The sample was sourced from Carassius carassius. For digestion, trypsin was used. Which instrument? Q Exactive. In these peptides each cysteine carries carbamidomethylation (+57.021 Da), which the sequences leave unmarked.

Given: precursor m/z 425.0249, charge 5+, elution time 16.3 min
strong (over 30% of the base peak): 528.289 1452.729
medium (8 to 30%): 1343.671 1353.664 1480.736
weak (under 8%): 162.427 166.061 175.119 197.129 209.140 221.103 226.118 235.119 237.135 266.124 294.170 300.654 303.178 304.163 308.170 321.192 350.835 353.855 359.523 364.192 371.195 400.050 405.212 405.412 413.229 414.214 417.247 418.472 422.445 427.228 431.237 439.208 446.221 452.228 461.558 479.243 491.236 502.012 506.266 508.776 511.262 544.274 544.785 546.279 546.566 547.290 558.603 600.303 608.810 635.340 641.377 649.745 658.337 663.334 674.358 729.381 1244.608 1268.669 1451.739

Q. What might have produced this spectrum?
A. VHQLHTHPHQQHLPQQR, 0.99

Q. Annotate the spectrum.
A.
  528.289 y(4)+
  1452.729 a(12)+
  1343.671 b(11)+
  1480.736 b(12)+
  237.135 b(2)+
  431.237 y(3)+
  175.119 y(1)+
  413.229 y(3)-H2O+
  511.262 y(4)-NH3+
  303.178 y(2)+
  235.119 internal HP
  1268.669 y(10)+
  405.212 y(16)^5
  544.274 b(9)++
  663.334 b(11)-H2O++
  266.124 internal HQ
  226.118 internal PQ
  491.236 internal PHQQ
  321.192 y(5)++
  414.214 y(3)-NH3+
  427.228 b(7)++
  405.412 y(16)^5 iso1
  641.377 y(5)+
  209.140 a(2)+
  308.170 b(5)++